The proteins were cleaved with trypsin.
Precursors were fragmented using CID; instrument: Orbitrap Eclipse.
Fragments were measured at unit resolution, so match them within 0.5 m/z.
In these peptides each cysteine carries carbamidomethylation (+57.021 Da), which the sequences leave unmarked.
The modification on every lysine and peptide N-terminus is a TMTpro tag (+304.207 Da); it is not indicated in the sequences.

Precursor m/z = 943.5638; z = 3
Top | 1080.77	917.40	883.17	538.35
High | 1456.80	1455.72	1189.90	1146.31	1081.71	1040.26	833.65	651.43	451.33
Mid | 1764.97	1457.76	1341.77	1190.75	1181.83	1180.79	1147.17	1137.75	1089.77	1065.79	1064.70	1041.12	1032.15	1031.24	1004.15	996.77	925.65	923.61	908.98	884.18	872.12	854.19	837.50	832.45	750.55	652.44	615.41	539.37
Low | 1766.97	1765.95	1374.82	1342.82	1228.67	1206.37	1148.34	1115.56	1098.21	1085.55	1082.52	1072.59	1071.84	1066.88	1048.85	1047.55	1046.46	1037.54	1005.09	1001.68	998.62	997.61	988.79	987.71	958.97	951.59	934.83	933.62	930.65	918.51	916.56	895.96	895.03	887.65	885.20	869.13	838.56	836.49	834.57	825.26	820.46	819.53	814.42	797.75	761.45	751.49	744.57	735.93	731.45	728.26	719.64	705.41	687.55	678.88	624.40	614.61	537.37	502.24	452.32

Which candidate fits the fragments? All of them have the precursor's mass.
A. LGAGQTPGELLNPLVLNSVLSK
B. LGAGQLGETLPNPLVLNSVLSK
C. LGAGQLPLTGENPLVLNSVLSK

A, i.e. LGAGQTPGELLNPLVLNSVLSK. How many b and y ions match? 18 for A, 14 for B and 15 for C.

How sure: 0.99
Explained peaks: 451.33 is y1; 538.35 is y2; 651.43 is y3; 750.55 is y4; 837.50 is y5; 951.59 is y6; 1064.70 is y7; 687.55 is y10++; 744.57 is y11++; 1206.37 is y21++; 731.45 is b5; 832.45 is b6; 1115.56 is b9; 1228.67 is b10; 1341.77 is b11; 1455.72 is b12; 728.26 is b12++; 833.65 is b14++; 1764.97 is b15; 883.17 is b15++; 996.77 is b17++; 1040.26 is b18++; 1089.77 is b19++; 1146.31 is b20++; 1189.90 is b21++; 819.53 is y5-H2O; 933.62 is y6-H2O; 814.42 is b6-H2O; 930.65 is b16-H2O++; 987.71 is b17-H2O++; 1031.24 is b18-H2O++; 1080.77 is b19-H2O++; 1180.79 is b21-H2O++; 452.32 is y1 13C; 539.37 is y2 13C; 652.44 is y3 13C; 751.49 is y4 13C; 838.56 is y5 13C; 1065.79 is y7 13C; 1342.82 is b11 13C; 1456.80 is b12 13C; 1765.95 is b15 13C